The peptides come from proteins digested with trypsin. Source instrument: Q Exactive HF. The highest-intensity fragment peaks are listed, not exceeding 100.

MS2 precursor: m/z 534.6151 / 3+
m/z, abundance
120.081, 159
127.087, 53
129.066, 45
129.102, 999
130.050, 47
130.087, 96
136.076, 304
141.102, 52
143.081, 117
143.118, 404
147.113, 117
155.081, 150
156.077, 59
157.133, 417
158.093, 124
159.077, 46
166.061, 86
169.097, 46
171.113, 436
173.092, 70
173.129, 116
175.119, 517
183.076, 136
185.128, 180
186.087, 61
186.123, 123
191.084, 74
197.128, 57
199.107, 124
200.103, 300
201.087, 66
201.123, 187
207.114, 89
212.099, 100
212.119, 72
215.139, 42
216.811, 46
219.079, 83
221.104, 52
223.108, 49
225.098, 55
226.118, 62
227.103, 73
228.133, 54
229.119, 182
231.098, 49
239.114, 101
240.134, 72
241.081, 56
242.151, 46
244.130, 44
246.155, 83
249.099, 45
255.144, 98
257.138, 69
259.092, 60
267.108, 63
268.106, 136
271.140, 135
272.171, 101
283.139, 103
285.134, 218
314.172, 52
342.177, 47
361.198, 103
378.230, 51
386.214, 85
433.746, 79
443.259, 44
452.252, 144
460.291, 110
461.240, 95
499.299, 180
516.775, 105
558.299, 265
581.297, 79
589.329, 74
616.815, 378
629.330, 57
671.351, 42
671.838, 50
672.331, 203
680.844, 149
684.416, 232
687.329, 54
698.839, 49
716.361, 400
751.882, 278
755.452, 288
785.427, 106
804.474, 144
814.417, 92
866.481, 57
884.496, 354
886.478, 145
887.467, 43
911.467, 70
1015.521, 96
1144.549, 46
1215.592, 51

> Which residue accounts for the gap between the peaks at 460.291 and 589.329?
The gap equals 129.038 and corresponds to glutamate (E), which has a residue mass of 129.043.

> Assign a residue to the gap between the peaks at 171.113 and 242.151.
Here the gap is 71.038, a match for alanine (A) with its residue mass of 71.037.

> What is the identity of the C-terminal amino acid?
Arginine (R).

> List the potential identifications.
VAAQAEETGRETLAR (near certain)

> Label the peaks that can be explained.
{"175.119": "y1", "246.155": "y2", "460.291": "y4", "589.329": "y5", "452.252": "y8²⁺", "516.775": "y9²⁺", "581.297": "y10²⁺", "616.815": "y11²⁺", "680.844": "y12²⁺", "716.361": "y13²⁺", "751.882": "y14²⁺", "171.113": "b2", "242.151": "b3", "158.093": "y1-NH3", "443.259": "y4-NH3", "785.427": "y7-NH3", "886.478": "y8-NH3", "1015.521": "y9-NH3", "1144.549": "y10-NH3", "1215.592": "y11-NH3", "671.838": "y12-H2O²⁺", "672.331": "y12-NH3²⁺", "143.118": "a2", "271.140": "AAQ internal", "342.177": "AAQA internal"}

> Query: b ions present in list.
b2 and b3.

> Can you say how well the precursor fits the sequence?
The calculated m/z comes out at 534.6129, for an error of +4.1 ppm.